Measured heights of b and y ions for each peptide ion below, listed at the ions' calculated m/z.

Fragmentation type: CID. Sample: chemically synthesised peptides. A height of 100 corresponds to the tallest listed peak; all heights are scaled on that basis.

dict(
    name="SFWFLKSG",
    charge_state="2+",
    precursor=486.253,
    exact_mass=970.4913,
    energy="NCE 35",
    ms2={163.071: (11, "y2"), 235.108: (34, "b2"), 291.166: (13, "y3"), 369.203: (45, "y6²⁺"), 404.250: (17, "y4"), 405.221: (10, "b6²⁺"), 421.187: (24, "b3"), 442.737: (3, "y7²⁺"), 448.737: (8, "b7²⁺"), 551.319: (41, "y5"), 568.255: (9, "b4"), 681.340: (26, "b5"), 737.398: (100, "y6"), 809.434: (17, "b6"), 896.466: (1, "b7")}
)

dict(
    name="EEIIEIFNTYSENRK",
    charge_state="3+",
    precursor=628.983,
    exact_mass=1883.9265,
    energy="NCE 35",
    ms2={259.092: (1, "b2"), 506.246: (6, "y8²⁺"), 579.781: (39, "y9²⁺"), 636.323: (27, "y10²⁺"), 700.844: (100, "y11²⁺"), 757.386: (43, "y12²⁺"), 813.928: (12, "y13²⁺")}
)

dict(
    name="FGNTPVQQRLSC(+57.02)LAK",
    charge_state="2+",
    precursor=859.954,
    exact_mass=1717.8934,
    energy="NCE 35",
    ms2={319.140: (12, "b3"), 331.234: (22, "y3"), 420.188: (15, "b4"), 424.245: (3, "y7²⁺"), 488.274: (9, "y8²⁺"), 491.265: (20, "y4"), 514.767: (9, "b9²⁺"), 517.241: (5, "b5"), 552.303: (11, "y9²⁺"), 571.309: (12, "b10²⁺"), 578.297: (22, "y5"), 601.837: (16, "y10²⁺"), 614.825: (18, "b11²⁺"), 616.309: (12, "b6"), 650.364: (59, "y11²⁺"), 691.381: (19, "y6"), 694.841: (19, "b12²⁺"), 700.888: (46, "y12²⁺"), 744.367: (9, "b7"), 751.383: (30, "b13²⁺"), 757.909: (20, "y13²⁺"), 786.901: (51, "b14²⁺"), 847.482: (27, "y7"), 872.426: (8, "b8"), 975.540: (23, "y8"), 1028.527: (20, "b9"), 1103.599: (41, "y9"), 1141.611: (28, "b10"), 1202.667: (9, "y10"), 1228.643: (26, "b11"), 1299.720: (100, "y11"), 1388.674: (15, "b12"), 1400.768: (7, "y12"), 1501.758: (28, "b13"), 1571.832: (3, "y14"), 1572.795: (16, "b14")}
)

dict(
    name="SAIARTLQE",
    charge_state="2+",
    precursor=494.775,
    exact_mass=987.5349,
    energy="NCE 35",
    ms2={148.060: (11, "y1"), 159.076: (8, "b2"), 272.160: (19, "b3"), 276.119: (34, "y2"), 300.677: (2, "b6²⁺"), 343.198: (15, "b4"), 357.219: (3, "b7²⁺"), 389.203: (5, "y3"), 415.740: (100, "y7²⁺"), 421.248: (53, "b8²⁺"), 451.259: (4, "y8²⁺"), 499.299: (2, "b5"), 600.346: (11, "b6"), 646.352: (21, "y5"), 713.430: (67, "b7"), 717.389: (58, "y6"), 830.473: (24, "y7"), 841.489: (70, "b8")}
)

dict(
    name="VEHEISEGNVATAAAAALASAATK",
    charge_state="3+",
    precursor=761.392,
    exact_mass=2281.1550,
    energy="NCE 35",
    ms2={248.160: (6, "y2"), 319.198: (12, "y3"), 331.198: (1, "y7²⁺"), 366.177: (2, "b3"), 366.716: (2, "y8²⁺"), 390.235: (35, "y4"), 437.753: (2, "y10²⁺"), 441.204: (2, "b8²⁺"), 473.272: (2, "y11²⁺"), 477.267: (69, "y5"), 495.220: (3, "b4"), 498.225: (2, "b9²⁺"), 508.790: (3, "y12²⁺"), 547.759: (4, "b10²⁺"), 548.304: (68, "y6"), 559.314: (3, "y13²⁺"), 583.278: (5, "b11²⁺"), 594.833: (3, "y14²⁺"), 608.304: (6, "b5"), 633.802: (7, "b12²⁺"), 644.367: (5, "y15²⁺"), 661.388: (49, "y7"), 669.320: (13, "b13²⁺"), 701.388: (4, "y16²⁺"), 704.839: (37, "b14²⁺"), 729.899: (9, "y17²⁺"), 732.425: (52, "y8"), 740.357: (43, "b15²⁺"), 775.876: (9, "b16²⁺"), 794.420: (5, "y18²⁺"), 803.462: (44, "y9"), 811.394: (50, "b17²⁺"), 824.378: (3, "b7"), 837.936: (5, "y19²⁺"), 867.936: (43, "b18²⁺"), 874.499: (24, "y10"), 881.400: (8, "b8"), 894.479: (41, "y20²⁺"), 903.455: (100, "b19²⁺"), 945.536: (21, "y11"), 946.971: (35, "b20²⁺"), 959.000: (2, "y21²⁺"), 982.490: (20, "b21²⁺"), 995.443: (11, "b9"), 1016.573: (7, "y12"), 1018.008: (38, "b22²⁺"), 1027.529: (7, "y22²⁺"), 1068.532: (27, "b23²⁺"), 1092.051: (2, "y23²⁺"), 1094.511: (4, "b10"), 1117.621: (5, "y13"), 1165.548: (4, "b11"), 1188.658: (4, "y14")}
)

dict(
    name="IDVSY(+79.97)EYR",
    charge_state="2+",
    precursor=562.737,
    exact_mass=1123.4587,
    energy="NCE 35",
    ms2={175.119: (2, "y1"), 229.118: (27, "b2"), 328.187: (15, "b3"), 338.182: (16, "y2"), 399.147: (2, "y5²⁺"), 415.219: (7, "b4"), 448.681: (80, "y6²⁺"), 467.225: (9, "y3"), 506.195: (4, "y7²⁺"), 658.248: (2, "b5"), 710.255: (35, "y4"), 787.291: (8, "b6"), 797.287: (100, "y5"), 896.355: (78, "y6"), 950.354: (3, "b7"), 1011.382: (21, "y7")}
)

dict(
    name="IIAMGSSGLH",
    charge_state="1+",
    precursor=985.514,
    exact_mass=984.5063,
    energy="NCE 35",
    ms2={298.213: (2, "b3"), 326.182: (7, "y3"), 413.214: (12, "y4"), 486.274: (9, "b5"), 500.246: (16, "y5"), 557.268: (45, "y6"), 573.307: (4, "b6"), 660.339: (2, "b7"), 688.308: (67, "y7"), 717.360: (95, "b8"), 759.345: (100, "y8"), 830.444: (94, "b9"), 872.429: (14, "y9")}
)

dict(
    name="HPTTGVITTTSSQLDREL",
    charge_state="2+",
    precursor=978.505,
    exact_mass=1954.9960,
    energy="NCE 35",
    ms2={417.246: (20, "y3"), 454.745: (3, "b9²⁺"), 532.273: (4, "y4"), 575.291: (3, "y10²⁺"), 593.304: (4, "b6"), 645.357: (6, "y5"), 682.357: (4, "y12²⁺"), 706.388: (10, "b7"), 731.891: (7, "y13²⁺"), 760.402: (7, "y14²⁺"), 770.386: (3, "b15²⁺"), 773.415: (9, "y6"), 807.436: (7, "b8"), 810.926: (6, "y15²⁺"), 848.437: (13, "b16²⁺"), 860.447: (9, "y7"), 861.449: (6, "y16²⁺"), 908.484: (6, "b9"), 909.976: (100, "y17²⁺"), 912.958: (43, "b17²⁺"), 947.479: (74, "y8"), 1009.531: (3, "b10"), 1048.527: (7, "y9"), 1096.563: (4, "b11"), 1149.575: (13, "y10"), 1183.595: (3, "b12"), 1250.622: (29, "y11"), 1311.654: (3, "b13"), 1363.706: (23, "y12"), 1424.738: (4, "b14"), 1462.775: (4, "y13"), 1519.796: (9, "y14"), 1539.765: (12, "b15"), 1620.844: (22, "y15"), 1721.892: (72, "y16"), 1818.944: (3, "y17")}
)

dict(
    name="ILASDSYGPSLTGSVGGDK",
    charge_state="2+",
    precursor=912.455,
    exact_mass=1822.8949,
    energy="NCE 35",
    ms2={262.140: (1, "y2"), 298.213: (3, "b3"), 319.161: (3, "y3"), 376.183: (13, "y4"), 385.245: (2, "b4"), 417.222: (2, "y9²⁺"), 460.738: (3, "y10²⁺"), 475.251: (7, "y5"), 500.271: (8, "b5"), 509.264: (3, "y11²⁺"), 537.775: (9, "y12²⁺"), 562.283: (6, "y6"), 587.304: (7, "b6"), 619.305: (24, "y7"), 662.823: (5, "y14²⁺"), 720.352: (41, "y8"), 750.367: (17, "b7"), 763.852: (10, "y16²⁺"), 799.371: (32, "y17²⁺"), 807.388: (19, "b8"), 833.436: (11, "y9"), 855.913: (16, "y18²⁺"), 904.441: (5, "b9"), 920.468: (5, "y10"), 991.473: (9, "b10"), 1017.521: (61, "y11"), 1074.543: (100, "y12"), 1104.557: (18, "b11"), 1205.605: (11, "b12"), 1237.606: (25, "y13"), 1262.626: (5, "b13"), 1324.638: (21, "y14"), 1349.658: (2, "b14"), 1439.665: (8, "y15"), 1448.727: (5, "b15"), 1505.748: (2, "b16"), 1526.697: (6, "y16"), 1562.770: (2, "b17"), 1597.734: (6, "y17"), 1677.797: (3, "b18")}
)